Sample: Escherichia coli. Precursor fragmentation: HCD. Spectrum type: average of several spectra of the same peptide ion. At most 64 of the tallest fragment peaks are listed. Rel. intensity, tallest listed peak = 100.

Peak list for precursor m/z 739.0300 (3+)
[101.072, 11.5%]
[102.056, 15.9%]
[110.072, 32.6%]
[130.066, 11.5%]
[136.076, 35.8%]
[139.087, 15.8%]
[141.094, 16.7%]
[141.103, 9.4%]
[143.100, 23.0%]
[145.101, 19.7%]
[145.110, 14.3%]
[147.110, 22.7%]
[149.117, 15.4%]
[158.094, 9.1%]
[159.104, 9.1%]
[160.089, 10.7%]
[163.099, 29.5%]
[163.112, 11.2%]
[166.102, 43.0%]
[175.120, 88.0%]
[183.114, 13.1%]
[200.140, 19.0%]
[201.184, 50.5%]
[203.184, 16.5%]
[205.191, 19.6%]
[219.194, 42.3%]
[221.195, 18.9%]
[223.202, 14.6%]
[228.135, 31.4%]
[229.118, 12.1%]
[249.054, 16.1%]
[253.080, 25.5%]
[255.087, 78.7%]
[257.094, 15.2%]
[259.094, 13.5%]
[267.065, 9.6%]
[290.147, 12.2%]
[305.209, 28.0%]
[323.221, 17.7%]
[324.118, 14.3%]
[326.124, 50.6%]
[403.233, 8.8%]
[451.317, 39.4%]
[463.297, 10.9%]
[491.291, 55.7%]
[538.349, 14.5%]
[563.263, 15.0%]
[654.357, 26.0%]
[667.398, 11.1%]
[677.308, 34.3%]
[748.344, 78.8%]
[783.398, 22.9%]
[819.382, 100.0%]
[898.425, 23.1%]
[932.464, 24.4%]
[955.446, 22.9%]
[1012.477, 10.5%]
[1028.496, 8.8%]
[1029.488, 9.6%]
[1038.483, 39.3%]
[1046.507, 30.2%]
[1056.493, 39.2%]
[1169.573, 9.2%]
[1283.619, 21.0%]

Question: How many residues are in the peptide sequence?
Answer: It has 16 residues.

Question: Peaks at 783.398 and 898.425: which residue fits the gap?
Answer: With a residue mass of 115.027, aspartate (D) matches the gap of 115.027.

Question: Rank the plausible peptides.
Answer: [+304.2054]-WYEDGTLNLAANC[+57.0215]LDR
Assignment confidence: high

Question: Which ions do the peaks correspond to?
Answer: 175.120 [y1], 290.147 [y2], 403.233 [y3], 563.263 [y4], 677.308 [y5], 748.344 [y6], 819.382 [y7], 932.464 [y8], 1046.507 [y9], 491.291 [b1], 654.357 [b2], 783.398 [b3], 898.425 [b4], 955.446 [b5], 1056.493 [b6], 1169.573 [b7], 1283.619 [b8], 158.094 [y1-NH3], 1028.496 [y9-H2O], 1029.488 [y9-NH3], 1038.483 [b6-H2O], 463.297 [a1], 200.140 [internal-LN-CO], 228.135 [internal-LN], 229.118 [internal-LD], 102.056 [imm E], 136.076 [imm Y], 305.209 [tag ion]